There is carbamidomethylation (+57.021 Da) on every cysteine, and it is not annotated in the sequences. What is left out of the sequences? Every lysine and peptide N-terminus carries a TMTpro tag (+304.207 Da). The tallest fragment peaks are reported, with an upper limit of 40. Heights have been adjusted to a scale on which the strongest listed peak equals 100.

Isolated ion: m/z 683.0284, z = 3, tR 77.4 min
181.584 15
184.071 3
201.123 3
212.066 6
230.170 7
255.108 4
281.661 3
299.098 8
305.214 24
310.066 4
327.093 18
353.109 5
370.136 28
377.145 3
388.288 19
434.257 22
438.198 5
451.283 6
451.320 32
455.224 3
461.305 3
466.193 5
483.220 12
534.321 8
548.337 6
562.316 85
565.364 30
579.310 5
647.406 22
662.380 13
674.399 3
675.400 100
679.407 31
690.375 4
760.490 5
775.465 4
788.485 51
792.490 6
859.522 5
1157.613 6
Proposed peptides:
- EQIIAS[Phospho]NDLNNK (confidence 99%)
PTMs: phosphorylation on S6; Theoretical neutral mass: 2046.0644 Da; Error: -0.5 ppm; Bonds covered: 9 of 11; Protein: Coatomer subunit gamma (PF3D7_1145100, Q8IHR6); Protein positions: 729-740; Taxon: Plasmodium falciparum; Precursor neutral mass: 2046.063 Da
Peak assignments: {"675.400": "b3", "562.316": "b2", "788.485": "b4", "451.320": "y1", "679.407": "y3", "565.364": "y2", "305.214": "tag ion", "434.257": "b1", "647.406": "a3", "662.380": "y3-NH3", "534.321": "a2", "548.337": "y2-NH3", "1157.613": "b8-H3PO4", "792.490": "y4", "760.490": "a4", "859.522": "b5", "775.465": "y4-NH3"}

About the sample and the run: This one is from Plasmodium falciparum 3D7. Conditions of this sample: strain: 3D7; material: schizonts; treatment: compound 2 for 2 h then washout for 15 min; extract: phosphopeptides (SMOAC TiO2 and Fe-NTA), high pH reversed-phase fraction; tmt mix: PKG-GFP control, pkg T695A and pkg T695E lines (rapamycin treated), 3 biological x 2 technical replicates; fraction: 4. Proteins were cut into peptides with trypsin. The mass spectrometer used was Orbitrap Eclipse, with HCD as the fragmentation method.